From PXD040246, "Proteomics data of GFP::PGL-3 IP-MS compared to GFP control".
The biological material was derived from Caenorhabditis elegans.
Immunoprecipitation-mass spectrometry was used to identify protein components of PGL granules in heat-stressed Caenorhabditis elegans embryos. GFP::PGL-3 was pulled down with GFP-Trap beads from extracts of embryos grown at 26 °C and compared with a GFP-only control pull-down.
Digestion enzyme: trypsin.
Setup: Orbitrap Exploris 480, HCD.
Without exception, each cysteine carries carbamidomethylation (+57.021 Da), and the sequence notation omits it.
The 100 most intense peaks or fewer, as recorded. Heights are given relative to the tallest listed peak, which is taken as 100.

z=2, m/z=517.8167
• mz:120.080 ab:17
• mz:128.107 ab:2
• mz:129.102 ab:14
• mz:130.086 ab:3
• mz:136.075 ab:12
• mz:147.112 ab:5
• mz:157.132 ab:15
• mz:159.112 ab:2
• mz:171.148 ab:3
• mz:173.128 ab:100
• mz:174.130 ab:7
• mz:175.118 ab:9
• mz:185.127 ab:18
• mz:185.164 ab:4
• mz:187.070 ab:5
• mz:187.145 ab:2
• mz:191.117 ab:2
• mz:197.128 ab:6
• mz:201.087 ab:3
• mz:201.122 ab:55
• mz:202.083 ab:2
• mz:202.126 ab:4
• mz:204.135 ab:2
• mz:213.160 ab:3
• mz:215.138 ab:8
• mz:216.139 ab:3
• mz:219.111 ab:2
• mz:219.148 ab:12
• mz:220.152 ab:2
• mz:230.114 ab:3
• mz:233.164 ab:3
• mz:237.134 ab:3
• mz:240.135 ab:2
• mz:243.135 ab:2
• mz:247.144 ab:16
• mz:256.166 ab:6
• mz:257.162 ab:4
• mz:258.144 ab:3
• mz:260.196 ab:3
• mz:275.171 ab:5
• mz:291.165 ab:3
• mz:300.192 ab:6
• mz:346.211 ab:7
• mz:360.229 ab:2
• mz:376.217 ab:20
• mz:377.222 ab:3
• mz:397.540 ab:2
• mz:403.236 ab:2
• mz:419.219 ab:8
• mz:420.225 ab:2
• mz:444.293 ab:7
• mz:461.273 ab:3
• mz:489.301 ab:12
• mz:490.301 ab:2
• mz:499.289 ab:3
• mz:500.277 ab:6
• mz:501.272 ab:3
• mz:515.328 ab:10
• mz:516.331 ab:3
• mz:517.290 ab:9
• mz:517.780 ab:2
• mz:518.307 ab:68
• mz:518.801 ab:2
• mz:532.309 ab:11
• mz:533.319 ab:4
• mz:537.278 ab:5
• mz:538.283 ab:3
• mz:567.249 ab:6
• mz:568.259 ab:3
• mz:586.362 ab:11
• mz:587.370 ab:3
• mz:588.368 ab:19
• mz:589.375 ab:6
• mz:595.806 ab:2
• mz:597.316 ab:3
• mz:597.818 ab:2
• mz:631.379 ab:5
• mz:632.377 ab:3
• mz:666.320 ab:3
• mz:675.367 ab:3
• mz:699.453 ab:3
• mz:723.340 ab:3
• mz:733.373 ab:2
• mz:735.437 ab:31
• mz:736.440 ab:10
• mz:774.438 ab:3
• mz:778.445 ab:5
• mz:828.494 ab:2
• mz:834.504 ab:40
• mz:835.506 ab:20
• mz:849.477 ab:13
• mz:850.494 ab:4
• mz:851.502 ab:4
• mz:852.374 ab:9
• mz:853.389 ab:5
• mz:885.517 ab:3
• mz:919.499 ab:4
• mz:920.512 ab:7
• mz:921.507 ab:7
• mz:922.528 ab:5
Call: TVVFVITQK, 0.99
Modified residues: none
Chemical formula: C49H83N11O13
Precursor mass error: +1.6 ppm
Bonds covered: 7 of 8
From protein: Vacuolar protein sorting-associated protein 11 homolog (vps-11, Q09600)
Neutral mass: 1033.619 Da
Order not shown by the fragments: T1-V2
Fragment ions:
* 147.112 = y1
* 275.171 = y2
* 376.217 = y3
* 489.301 = y4
* 588.368 = y5
* 735.437 = y6
* 834.504 = y7
* 201.122 = b2
* 300.192 = b3
* 129.102 = y1-H2O
* 130.086 = y1-NH3
* 257.162 = y2-H2O
* 258.144 = y2-NH3
* 173.128 = a2
* 185.164 = int(VI-CO)
* 187.145 = int(IT-CO)
* 197.128 = int(IT-H2O)
* 213.160 = int(VI)
* 215.138 = int(IT)
* 219.148 = int(VF-CO)
* 230.114 = int(TQ)
* 247.144 = int(VF)
* 346.211 = int(VVF)
* 360.229 = int(FVI)
* 461.273 = int(FVIT)
* 120.080 = imm. F
* 174.130 = a2 isotope
* 202.126 = b2 isotope
* 220.152 = int(VF-CO) isotope
* 377.222 = y3 isotope
* 490.301 = y4 isotope
* 589.375 = y5 isotope
* 736.440 = y6 isotope
* 835.506 = y7 isotope